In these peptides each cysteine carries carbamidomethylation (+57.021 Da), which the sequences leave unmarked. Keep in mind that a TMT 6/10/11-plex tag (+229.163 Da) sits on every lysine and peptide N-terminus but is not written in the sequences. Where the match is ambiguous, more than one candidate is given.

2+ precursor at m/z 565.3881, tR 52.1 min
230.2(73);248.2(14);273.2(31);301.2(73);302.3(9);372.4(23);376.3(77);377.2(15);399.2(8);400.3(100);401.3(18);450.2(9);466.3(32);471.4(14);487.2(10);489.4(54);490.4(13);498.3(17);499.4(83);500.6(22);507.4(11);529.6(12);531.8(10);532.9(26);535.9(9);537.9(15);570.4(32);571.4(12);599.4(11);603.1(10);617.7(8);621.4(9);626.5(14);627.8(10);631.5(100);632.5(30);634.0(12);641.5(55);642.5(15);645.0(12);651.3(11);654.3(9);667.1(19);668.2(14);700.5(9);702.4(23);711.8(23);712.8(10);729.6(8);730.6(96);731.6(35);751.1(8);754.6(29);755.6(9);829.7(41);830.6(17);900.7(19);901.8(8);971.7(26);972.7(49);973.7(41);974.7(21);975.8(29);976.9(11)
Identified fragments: a1 = 273.2; b1 = 301.2; y1 = 376.3; y1 M+1 = 377.2; b2 = 400.3; b2 M+1 = 401.3; a3 or y2-H2O = 471.4; y2 = 489.4; y2 M+1 = 490.4; b3 = 499.4; b3 M+1 = 500.6; b4 = 570.4; b4 M+1 = 571.4; y4 = 631.5; y4 M+1 = 632.5; b5 = 641.5; b5 M+1 = 642.5; y5 = 730.6; y5 M+1 = 731.6; b6 = 754.6; b6 M+1 = 755.6; y6 = 829.7; y6 M+1 = 830.6
Top hit: AVVAALK, 0.99
Modifications: only the fixed ones
Share of listed intensity explained: 58%
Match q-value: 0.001
Source protein: Uncharacterized protein (PECAL_4P26680, A0A8J2SML8)
Residues: 597-603
Organism: Pelagomonas calceolata
Order not shown by the fragments: none

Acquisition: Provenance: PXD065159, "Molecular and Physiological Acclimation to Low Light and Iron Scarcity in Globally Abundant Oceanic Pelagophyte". The sample under study is from Pelagomonas calceolata. Conditions of this sample: strain: CCMP1756; material: cells; medium: Aquil synthetic seawater; mixed conditions: iron replete, deplete and resupply at high and low light, day and night, plus pooled reference; fraction: 10. Peptides were generated by digestion with trypsin. Mass spectrometer LTQ Orbitrap Velos, fragmentation CID. Fragment tolerance: 0.5 m/z.